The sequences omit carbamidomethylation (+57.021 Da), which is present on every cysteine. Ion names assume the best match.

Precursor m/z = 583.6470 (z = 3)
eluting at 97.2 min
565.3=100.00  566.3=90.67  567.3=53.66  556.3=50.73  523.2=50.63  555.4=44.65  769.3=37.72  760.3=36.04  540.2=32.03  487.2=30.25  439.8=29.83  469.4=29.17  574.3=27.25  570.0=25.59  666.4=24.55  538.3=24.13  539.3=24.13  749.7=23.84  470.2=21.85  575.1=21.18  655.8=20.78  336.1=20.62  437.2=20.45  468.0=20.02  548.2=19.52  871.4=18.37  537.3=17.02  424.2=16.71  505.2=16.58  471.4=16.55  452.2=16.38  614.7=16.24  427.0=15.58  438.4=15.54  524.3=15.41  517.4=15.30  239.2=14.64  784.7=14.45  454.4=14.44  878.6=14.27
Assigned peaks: 239.2: y2 +GY, 871.4: y8, 452.2: b5, 749.7: b8 +ALL, 878.6: b9 +E, 439.8: b9++, 784.7: b16++, 336.1: y3-NH3, 505.2: y5-H2O or b6-H2O, 523.2: y5 or b6
Top hit: VLPAAALLEGQYGINGY [50%]; or anything else [50%]

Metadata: The sample originates from Myxococcus xanthus DK 1622. Experimental condition: strain: DK1622; material: colony cells from interaction zone; medium: CTT agar (1.5%); pairing: wild type with wild type (non-boundary); genotype: wild type. Enzyme used for proteolysis: trypsin. Acquired on LTQ Orbitrap Velos with CID. Fragment masses are of low resolution, good to about 0.5 m/z.